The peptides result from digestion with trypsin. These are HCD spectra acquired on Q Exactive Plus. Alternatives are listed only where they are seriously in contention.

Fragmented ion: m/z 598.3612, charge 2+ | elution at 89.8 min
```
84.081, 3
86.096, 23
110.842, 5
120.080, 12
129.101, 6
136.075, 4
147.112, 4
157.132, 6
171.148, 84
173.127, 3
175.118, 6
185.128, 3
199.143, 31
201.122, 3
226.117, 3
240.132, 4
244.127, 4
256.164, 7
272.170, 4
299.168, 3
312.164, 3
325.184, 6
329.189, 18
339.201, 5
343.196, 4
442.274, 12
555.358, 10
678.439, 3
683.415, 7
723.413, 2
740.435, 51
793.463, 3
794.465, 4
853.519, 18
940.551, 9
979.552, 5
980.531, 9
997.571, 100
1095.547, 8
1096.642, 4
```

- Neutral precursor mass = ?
  1194.708 Da [(m/z − 1.00728) × 2].

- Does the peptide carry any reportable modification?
  Negative.

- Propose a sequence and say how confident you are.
  VVGSLGQILGPR
Posterior probability: 99%

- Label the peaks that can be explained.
  997.571,y10
171.148,a2
740.435,y7
199.143,b2
86.096,immonium L/I
329.189,y3
853.519,y8
442.274,y4
555.358,y5
940.551,y9
256.164,b3
683.415,y6
175.118,y1
325.184,b4-H2O
979.552,y10-H2O
1096.642,y11
244.127,VGS internal
272.170,y2
343.196,b4
173.127,SL-CO internal
201.122,SL internal
226.117,VGS-H2O internal
299.168,LGQ internal
312.164,y3-NH3
723.413,y7-NH3

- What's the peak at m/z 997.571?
  The peak at m/z 997.571 is assigned to y10, which represents the last 10 residues (GSLGQILGPR), charge 1+.

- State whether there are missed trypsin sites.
  None were missed.